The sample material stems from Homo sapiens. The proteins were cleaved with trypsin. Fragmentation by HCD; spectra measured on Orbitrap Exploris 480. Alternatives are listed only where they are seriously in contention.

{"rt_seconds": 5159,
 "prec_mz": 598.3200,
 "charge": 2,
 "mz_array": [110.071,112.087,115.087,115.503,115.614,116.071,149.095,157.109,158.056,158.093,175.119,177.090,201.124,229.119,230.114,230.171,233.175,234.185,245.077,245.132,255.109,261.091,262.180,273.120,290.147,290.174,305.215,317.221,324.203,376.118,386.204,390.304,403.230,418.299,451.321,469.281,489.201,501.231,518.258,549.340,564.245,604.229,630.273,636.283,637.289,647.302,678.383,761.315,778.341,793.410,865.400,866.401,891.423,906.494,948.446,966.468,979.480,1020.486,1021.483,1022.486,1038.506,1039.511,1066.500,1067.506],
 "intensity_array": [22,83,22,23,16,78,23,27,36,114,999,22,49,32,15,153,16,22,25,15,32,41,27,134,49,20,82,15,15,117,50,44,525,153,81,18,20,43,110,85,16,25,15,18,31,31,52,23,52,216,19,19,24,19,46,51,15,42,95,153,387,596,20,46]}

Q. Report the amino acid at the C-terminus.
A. The residue is arginine (R).

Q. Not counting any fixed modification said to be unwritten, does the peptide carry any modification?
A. Yes. Modification(s): a TMTpro tag on the N-terminus.

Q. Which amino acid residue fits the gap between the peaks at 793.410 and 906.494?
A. gap=113.084; residue=leucine or isoleucine (L/I); residue mass=113.084

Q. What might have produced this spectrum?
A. [TMTpro]-LMEDLDR
Certainty: very high

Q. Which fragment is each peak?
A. [(175.119, "y1"), (403.230, "y3"), (793.410, "b4"), (418.299, "b1"), (273.120, "y2-17"), (376.118, "internal MED"), (158.093, "y1-17"), (518.258, "y4"), (549.340, "b2"), (112.087, "imm R-17"), (305.215, "whole tag"), (678.383, "b3"), (778.341, "y6"), (386.204, "y3-17"), (290.147, "y2"), (201.124, "internal DL-28"), (390.304, "a1"), (501.231, "y4-17"), (261.091, "internal ME"), (229.119, "internal DL"), (647.302, "y5"), (157.109, "y1-18"), (245.077, "internal ED"), (761.315, "y6-17"), (489.201, "internal MEDL"), (906.494, "b5"), (630.273, "y5-17")]

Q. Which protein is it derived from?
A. Protein S100-A6 (S100A6, P06703), residues 56 to 62.